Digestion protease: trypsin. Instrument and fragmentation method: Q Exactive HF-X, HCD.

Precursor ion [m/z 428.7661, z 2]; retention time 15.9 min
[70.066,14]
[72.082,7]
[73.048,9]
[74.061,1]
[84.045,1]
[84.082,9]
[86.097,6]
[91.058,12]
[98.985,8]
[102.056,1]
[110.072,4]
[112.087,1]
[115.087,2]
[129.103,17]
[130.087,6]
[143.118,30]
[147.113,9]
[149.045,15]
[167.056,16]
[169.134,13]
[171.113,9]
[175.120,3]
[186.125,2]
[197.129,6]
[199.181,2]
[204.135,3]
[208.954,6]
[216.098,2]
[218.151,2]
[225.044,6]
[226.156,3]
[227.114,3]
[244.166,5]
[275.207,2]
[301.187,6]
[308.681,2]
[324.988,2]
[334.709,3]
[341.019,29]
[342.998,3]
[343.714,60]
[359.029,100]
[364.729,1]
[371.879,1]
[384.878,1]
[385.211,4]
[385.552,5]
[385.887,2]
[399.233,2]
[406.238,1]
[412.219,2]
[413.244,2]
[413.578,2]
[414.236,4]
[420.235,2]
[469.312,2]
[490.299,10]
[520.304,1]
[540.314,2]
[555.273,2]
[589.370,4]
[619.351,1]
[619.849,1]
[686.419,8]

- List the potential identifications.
  AVPVSQKK
Reliability: 0.95

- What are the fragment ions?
  y6 2+ 343.714 | a2 143.118 | y1-H2O 129.103 | Imm-P 70.066 | y4 490.299 | y1 147.113 | Imm-K-NH3 84.082 | b2 171.113 | y6 686.419 | Imm-V 72.082 | y1-NH3 130.087 | y5 589.370 | y6-H2O 2+ 334.709 | int. PVSQ 412.219 | int. PVSQK 540.314 | y2 275.207 | Imm-Q-NH3 84.045

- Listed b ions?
  b2.

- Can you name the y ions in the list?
  y1, y2, y4, y5 and y6.

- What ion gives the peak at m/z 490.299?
  At m/z 490.299: y4, corresponding to the last 4 residues (SQKK), charge 1+.